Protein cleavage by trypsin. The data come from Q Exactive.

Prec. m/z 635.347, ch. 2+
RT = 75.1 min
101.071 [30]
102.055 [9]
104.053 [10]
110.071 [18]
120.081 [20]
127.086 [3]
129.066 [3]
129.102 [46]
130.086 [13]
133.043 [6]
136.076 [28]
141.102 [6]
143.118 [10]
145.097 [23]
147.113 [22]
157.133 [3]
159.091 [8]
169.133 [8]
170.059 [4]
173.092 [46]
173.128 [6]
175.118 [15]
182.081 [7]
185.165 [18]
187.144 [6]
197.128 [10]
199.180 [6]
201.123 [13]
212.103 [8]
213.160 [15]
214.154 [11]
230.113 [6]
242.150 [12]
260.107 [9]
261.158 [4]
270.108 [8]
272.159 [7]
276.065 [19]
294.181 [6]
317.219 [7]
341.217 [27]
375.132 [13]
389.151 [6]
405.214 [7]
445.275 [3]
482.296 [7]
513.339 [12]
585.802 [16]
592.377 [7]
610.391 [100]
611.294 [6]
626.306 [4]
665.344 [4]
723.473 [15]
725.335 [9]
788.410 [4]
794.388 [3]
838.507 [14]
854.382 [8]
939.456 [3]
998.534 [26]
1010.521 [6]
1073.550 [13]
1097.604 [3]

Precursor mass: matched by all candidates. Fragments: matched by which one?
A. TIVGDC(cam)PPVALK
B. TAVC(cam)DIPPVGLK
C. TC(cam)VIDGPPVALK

TAVC(cam)DIPPVGLK, listed as B.

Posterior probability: 0.99
Peaks accounted for:
610.391 y(6)
129.102 y(1)-H2O
173.092 b(2)
998.534 y(9)
145.097 a(2)
147.113 y(1)
723.473 y(7)
838.507 y(8)
375.132 internal VC(cam)D
130.086 y(1)-NH3
513.339 y(5)
317.219 y(3)
272.159 b(3)
389.151 internal C(cam)DI
294.181 internal PPV
133.043 imm. C(cam)
1097.604 y(10)